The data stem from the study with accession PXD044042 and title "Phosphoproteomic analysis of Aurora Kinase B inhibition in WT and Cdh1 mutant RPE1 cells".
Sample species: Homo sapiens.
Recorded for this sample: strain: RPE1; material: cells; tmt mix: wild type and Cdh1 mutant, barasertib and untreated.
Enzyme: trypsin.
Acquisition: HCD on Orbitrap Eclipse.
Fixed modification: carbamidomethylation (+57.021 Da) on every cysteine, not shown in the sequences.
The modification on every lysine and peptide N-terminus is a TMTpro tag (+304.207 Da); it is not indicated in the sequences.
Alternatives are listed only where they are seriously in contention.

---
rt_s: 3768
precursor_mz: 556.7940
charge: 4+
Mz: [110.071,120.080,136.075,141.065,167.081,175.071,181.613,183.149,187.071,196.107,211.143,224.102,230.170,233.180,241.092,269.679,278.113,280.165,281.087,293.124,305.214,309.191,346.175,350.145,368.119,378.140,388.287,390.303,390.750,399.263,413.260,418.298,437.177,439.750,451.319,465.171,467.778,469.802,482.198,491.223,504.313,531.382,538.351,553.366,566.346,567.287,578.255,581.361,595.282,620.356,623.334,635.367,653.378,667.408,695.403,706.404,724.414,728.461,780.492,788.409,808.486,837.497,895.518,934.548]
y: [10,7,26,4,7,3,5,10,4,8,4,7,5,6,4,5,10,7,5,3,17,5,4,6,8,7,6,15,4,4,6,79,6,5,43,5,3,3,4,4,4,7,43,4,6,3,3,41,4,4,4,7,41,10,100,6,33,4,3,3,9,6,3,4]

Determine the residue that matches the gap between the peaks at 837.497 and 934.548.
With a residue mass of 97.053, proline (P) matches the gap of 97.051.

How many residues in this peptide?
The peptide has 15 residues.

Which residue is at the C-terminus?
Lysine, i.e. K.

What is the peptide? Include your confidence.
IYNISGNGS[Phospho]PLADSK
Confidence: fairly confident, 90%
Other contenders: IYNIS[Phospho]GNGSPLADSK - doubtful, 10%
The doubt is over which residue is modified.

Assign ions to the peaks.
136.08 -> Y immonium, 183.15 -> int PL-CO, 187.07 -> int AD, 211.14 -> int PL, 269.68 -> y2^2, 278.11 -> int YN, 305.21 -> intact tag, 378.14 -> int S[Phospho]PL, 390.30 -> a1, 418.30 -> b1, 451.32 -> y1, 467.78 -> y6^2, 538.35 -> y2, 553.37 -> a2, 581.36 -> b2, 635.37 -> y3-H2O, 653.38 -> y3, 667.41 -> a3, 695.40 -> b3, 706.40 -> y4-H2O, 724.41 -> y4, 780.49 -> a4, 808.49 -> b4, 837.50 -> y5, 895.52 -> b5, 934.55 -> y6

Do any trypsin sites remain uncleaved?
Zero.